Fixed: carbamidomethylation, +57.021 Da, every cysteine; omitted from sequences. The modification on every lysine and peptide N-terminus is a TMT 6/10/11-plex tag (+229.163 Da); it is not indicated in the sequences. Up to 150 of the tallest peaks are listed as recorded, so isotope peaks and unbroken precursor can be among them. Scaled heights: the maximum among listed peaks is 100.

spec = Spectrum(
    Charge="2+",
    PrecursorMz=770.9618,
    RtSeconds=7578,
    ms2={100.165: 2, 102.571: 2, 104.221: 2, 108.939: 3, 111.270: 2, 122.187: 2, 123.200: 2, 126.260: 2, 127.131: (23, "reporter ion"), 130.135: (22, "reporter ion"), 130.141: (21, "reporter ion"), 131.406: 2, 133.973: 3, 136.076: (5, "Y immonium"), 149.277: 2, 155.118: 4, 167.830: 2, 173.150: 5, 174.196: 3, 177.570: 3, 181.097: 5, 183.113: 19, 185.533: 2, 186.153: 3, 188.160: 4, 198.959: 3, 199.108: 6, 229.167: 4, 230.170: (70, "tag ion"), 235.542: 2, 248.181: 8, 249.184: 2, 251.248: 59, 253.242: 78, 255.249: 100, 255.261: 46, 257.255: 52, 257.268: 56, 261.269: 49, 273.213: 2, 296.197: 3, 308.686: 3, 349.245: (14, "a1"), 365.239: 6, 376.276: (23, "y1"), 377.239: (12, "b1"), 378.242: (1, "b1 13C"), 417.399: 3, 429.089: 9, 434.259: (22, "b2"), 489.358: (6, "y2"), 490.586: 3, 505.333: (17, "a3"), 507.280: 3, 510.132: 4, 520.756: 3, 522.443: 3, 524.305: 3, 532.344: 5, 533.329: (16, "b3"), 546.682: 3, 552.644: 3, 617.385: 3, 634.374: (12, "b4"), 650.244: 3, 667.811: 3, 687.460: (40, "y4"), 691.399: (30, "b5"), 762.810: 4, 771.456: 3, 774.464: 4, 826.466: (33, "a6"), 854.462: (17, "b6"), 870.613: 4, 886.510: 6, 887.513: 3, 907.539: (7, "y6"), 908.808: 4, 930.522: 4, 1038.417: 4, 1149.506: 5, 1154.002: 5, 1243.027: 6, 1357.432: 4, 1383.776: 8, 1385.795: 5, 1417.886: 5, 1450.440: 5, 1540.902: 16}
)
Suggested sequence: FGVTGYPTLK
Posterior probability: 0.99
Lower-ranked matches: none found
Modifications: only the fixed ones
Elemental formula: C68[13C]8H119N13[15N]2O18
Theoretical neutral mass: 1539.9067 Da
Share of listed intensity explained: 36%
Backbone bonds with an ion: 8 of 9
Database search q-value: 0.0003
Measured neutral mass: 1539.909 Da

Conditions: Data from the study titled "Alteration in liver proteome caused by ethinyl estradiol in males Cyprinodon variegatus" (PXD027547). Origin (species): Cyprinodon variegatus. Sample details: run type: fraction series; material: liver; sex: male; TMT mix: 5 ethinyl estradiol 100 ng/L pools and 5 solvent control (DMSO) pools; time: 7 days exposure. Digestion protease: trypsin. MS/MS acquired on LTQ Orbitrap Elite.